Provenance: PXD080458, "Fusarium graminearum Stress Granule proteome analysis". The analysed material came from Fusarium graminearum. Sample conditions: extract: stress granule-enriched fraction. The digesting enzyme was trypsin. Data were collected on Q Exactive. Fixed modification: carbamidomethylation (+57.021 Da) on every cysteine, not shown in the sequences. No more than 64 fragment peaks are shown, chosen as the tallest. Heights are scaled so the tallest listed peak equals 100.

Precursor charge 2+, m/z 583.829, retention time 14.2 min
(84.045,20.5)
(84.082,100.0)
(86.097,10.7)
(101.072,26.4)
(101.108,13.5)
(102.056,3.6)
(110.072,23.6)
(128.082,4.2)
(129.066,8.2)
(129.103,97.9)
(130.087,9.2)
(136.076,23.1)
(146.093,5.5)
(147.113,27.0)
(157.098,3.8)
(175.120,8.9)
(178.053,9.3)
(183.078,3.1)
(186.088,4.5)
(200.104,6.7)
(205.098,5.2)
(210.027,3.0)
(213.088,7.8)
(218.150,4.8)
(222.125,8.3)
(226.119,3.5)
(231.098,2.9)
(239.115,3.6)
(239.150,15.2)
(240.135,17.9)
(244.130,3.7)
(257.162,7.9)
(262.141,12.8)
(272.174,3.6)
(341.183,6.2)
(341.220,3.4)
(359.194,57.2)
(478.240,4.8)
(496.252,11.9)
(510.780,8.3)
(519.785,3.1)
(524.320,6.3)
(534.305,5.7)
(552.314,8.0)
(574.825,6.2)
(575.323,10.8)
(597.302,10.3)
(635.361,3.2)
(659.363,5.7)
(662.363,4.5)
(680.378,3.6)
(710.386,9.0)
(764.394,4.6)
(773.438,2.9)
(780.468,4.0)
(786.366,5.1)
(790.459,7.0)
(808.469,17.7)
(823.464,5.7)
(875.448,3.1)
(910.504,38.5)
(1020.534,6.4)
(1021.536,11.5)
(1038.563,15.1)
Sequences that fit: {"KQSLLTHPDK": "99%"}
Modified residues: none
Elemental formula: C51H87N15O16
Calculated mass: 1165.6455 Da
Matched intensity: 78%
Bond coverage: 9 of 9
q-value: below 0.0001
Species: Gibberella zeae
Precursor neutral mass: 1165.643 Da
Order not shown by the fragments: none
Matched peaks: 84.045 = imm. Q-NH3, 84.082 = imm. K-NH3, 86.097 = imm. L/I, 101.072 = imm. Q, 101.108 = a1, 110.072 = imm. H, 129.103 = y1-H2O, 130.087 = y1-NH3, 147.113 = y1, 213.088 = internal PD, 239.115 = internal TH, 239.150 = b2-H2O, 240.135 = b2-NH3, 244.130 = y2-H2O, 257.162 = b2, 262.141 = y2, 341.183 = y3-H2O, 359.194 = y3, 478.240 = y4-H2O, 496.252 = y4, 510.780 = b9^2, 519.785 = y9^2, 574.825 = p-H2O^2, 575.323 = p-NH3^2, 597.302 = y5, 710.386 = y6, 790.459 = b7-H2O, 808.469 = b7, 823.464 = y7, 910.504 = y8, 1021.536 = y9-NH3, 1038.563 = y9